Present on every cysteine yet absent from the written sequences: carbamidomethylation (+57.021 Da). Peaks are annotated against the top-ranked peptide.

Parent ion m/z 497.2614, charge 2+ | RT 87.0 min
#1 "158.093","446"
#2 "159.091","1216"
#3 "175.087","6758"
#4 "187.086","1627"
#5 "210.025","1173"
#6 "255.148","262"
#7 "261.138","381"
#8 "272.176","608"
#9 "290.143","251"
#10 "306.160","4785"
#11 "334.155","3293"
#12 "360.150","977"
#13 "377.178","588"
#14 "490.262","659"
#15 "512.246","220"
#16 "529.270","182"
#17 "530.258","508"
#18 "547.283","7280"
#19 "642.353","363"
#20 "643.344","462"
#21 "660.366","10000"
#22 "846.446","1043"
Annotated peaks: {"y1-NH3": 158.09, "W immonium": 159.09, "y2": 290.14, "a2": 306.16, "b2": 334.16, "y3-NH3": 360.15, "y3": 377.18, "y4": 490.26, "y5-H2O": 529.27, "y5-NH3": 530.26, "y5": 547.28, "y6-H2O": 642.35, "y6-NH3": 643.34, "y6": 660.37, "y7": 846.45}
What it could be: {"FWIGLSDR": "high"}
Modifications: none
Theoretical neutral mass: 992.5080 Da
Matched intensity: 74%
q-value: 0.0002
Observed mass: 992.508 Da
Order not shown by the fragments: D7-R8

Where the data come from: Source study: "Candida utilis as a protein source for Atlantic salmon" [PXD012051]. Sample: Salmo salar. The sample: material: blood plasma. Digestion of the proteins employed trypsin. Note that the instrument was Q Exactive.